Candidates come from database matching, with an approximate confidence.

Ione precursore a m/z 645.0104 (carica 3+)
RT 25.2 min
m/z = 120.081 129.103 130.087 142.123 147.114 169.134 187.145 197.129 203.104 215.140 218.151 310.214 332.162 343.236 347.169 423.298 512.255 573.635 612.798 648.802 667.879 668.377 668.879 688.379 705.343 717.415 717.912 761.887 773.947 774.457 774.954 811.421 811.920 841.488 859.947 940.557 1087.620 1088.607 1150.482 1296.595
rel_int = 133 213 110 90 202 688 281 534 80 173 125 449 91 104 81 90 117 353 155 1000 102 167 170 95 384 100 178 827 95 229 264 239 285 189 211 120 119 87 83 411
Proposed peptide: LTPVLLPESERADYMAK
Posterior probability: 99%
Mods: none
Chemical formula: C86H141N21O27S
Calculated monoisotopic mass: 1932.0026 Da
Explained intensity: 65%
Bonds covered: 8 of 16
Species: Acididesulfobacillus acetoxydans
Precursor neutral mass: 1932.009 Da
Order taken from the database: L1-T2, P7-D13, Y14-M15
Peaks accounted for: y1-18 = 129.103; y1-17 = 130.087; y1 = 147.114; a2 = 187.145; b2-18 = 197.129; b2 = 215.140; y2 = 218.151; PVL internal = 310.214; y3-17 = 332.162; PVLL internal = 423.298; y4 = 512.255; y15(3+) = 573.635; y11(2+) = 648.802; y12(2+) = 705.343; y13(2+) = 761.887; y14(2+) = 811.421; y14(2+)+i = 811.920; y15(2+) = 859.947; y11 = 1296.595

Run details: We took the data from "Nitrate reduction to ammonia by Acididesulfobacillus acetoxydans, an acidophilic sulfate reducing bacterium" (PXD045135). The sample analysed here came from Acididesulfobacillus acetoxydans. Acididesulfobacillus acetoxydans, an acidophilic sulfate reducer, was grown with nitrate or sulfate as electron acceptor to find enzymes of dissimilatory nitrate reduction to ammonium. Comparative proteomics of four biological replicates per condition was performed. The sample: strain: DSM 29876; material: cells; medium: anoxic basal medium with glycerol and yeast extract; time: mid-exponential phase; treatment: nitrate as electron acceptor (20 mM nitrate). Digested with trypsin. These are HCD spectra acquired on Orbitrap Exploris 480.